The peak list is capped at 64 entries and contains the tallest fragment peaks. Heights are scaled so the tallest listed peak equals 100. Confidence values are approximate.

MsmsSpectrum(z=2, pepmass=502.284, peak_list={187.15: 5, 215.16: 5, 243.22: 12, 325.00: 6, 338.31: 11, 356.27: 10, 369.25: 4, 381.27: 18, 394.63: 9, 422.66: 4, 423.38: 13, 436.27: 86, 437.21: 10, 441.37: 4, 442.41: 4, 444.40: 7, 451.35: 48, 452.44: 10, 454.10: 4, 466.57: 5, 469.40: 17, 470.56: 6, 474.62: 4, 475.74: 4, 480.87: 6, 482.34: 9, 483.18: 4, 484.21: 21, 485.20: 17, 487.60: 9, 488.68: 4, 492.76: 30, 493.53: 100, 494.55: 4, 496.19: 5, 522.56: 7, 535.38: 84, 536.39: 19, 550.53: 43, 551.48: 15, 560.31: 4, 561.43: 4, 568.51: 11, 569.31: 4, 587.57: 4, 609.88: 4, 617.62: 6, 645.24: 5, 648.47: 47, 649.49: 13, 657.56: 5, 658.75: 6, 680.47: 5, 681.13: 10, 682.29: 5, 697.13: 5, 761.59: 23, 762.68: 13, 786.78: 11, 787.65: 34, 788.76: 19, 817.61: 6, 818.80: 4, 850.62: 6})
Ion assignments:
- y3 +NM[Oxidation]R, 436.27
- y4 +V, 535.38
- y5 +L, 648.47
- y6 +L, 761.59
- y6 2+, 381.27
- b2 +EL, 243.22
- b3 +L, 356.27
- b4 +L, 469.40
- b5 +V, 568.51
- b3-H2O, 338.31
- b4-H2O, 451.35
- b5-H2O, 550.53
- a2, 215.16
- a4, 441.37
- precursor-H2O 2+, 493.53
- y3 13C, 437.21
- b4-H2O 13C, 452.44
- b4 13C, 470.56
- y4 13C, 536.39
- b5-H2O 13C, 551.48
- y5 13C, 649.49
- y6 13C, 762.68
ID: ELLLVNM[Oxidation]R
Match confidence: 99%
Chemical formula: C43H78N12O13S
Monoisotopic mass: 1002.5532 Da
Explained intensity: 65%
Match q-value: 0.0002
Observed mass: 1002.553 Da
Residues the ladder does not order: E1-L2, N6-R8

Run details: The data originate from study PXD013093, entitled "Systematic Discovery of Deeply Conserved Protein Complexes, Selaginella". Organism: Selaginella moellendorffii. Sample conditions: run type: fraction series; material: green tissue; extract: native protein extract, size exclusion chromatography; fraction: SEC fraction 03. Digest: trypsin. Analysis was carried out on Orbitrap Fusion Lumos. Fragment m/z values are accurate only to about 0.5.